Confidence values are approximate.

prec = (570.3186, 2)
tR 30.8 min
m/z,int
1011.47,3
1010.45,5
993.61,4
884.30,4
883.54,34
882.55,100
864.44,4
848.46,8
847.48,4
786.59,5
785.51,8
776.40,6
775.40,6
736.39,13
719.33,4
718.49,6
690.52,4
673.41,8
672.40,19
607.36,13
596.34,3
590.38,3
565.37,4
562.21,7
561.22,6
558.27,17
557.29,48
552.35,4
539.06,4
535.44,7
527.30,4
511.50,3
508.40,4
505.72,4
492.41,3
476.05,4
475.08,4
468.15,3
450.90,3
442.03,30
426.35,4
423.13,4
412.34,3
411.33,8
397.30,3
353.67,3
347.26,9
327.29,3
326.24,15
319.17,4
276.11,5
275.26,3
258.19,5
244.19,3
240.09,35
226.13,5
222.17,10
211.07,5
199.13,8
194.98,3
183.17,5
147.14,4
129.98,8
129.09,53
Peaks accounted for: 147.14 -> y(1) +K; 276.11 -> y(2) +E; 347.26 -> y(3) +A; 557.29 -> y(5) +PI; 672.40 -> y(6) +D; 785.51 -> y(7) +L; 882.55 -> y(8) +P; 442.03 -> y(8) 2+; 129.09 -> y(1)-H2O; 240.09 -> b(2)-H2O; 565.37 -> b(5)-H2O; 775.40 -> b(7)-H2O; 776.40 -> b(7)-NH3; 847.48 -> b(8)-NH3; 558.27 -> y(5) isotope; 673.41 -> y(6) isotope; 786.59 -> y(7) isotope; 883.54 -> y(8) isotope
Call: EKPLDPIAEK [0.99]
Monoisotopic mass: 1138.6234 Da

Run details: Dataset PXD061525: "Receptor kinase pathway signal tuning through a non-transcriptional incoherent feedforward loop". Organism of origin: Arabidopsis thaliana. Sample details: treatment: CLE45 peptide; material: roots; dose: 20 nM; time: 3 h treatment; extract: anti-GFP immunoprecipitate, gel lane 15-250 kDa. The proteins had been digested by trypsin. Data were collected on Orbitrap Fusion. Fragment m/z values are accurate only to about 0.5.